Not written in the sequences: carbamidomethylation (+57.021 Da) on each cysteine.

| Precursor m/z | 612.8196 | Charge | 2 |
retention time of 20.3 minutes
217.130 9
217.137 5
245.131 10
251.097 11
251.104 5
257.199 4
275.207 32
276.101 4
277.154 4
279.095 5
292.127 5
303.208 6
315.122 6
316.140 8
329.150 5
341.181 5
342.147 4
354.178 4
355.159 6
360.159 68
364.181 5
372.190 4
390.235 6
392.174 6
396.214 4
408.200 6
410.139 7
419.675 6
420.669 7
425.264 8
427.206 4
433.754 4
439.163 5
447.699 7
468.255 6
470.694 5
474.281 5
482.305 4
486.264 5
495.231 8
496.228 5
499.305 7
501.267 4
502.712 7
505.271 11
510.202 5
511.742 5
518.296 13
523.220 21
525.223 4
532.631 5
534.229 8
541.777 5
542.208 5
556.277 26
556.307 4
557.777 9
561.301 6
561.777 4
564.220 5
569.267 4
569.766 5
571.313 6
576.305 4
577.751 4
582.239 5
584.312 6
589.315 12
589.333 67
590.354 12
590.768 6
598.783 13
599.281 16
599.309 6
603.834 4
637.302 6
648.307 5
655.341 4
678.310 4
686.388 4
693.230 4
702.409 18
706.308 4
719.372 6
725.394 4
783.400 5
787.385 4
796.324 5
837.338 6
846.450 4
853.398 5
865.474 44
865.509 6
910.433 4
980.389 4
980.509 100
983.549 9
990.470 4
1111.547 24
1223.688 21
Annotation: y2 at 275.21 | y3 at 390.24 | y4 at 518.30 | y5 at 589.33 | y6 at 702.41 | y7 at 865.47 | y8 at 980.51 | y9 at 1111.55 | y9^2+ at 556.28 | b2 at 245.13 | b3 at 360.16 | b4 at 523.22 | y2-H2O at 257.20 | y4-NH3 at 501.27 | y5-H2O at 571.31 | b3-H2O at 342.15 | a2 at 217.14 | a4 at 495.23 | internal-DY-CO at 251.10 | internal-YI at 277.15 | internal-DY at 279.10 | internal-QDK at 372.19 | internal-MDY at 410.14
Best hit: LMDYIAQDKK (99%)
Formula: C54H89N13O17S
Mass error: +2.2 ppm
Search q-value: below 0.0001
Order not shown by the fragments: none

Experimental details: Taxon: Brucella abortus. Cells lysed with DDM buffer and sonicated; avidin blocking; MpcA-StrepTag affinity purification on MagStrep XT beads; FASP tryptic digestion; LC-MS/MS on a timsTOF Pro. Recorded for this sample: material: cell lysate; extract: Strep-tag affinity pull-down of MpcA (MagStrep XT beads). Enzymatic digestion was performed using trypsin. The instrument was timsTOF Pro.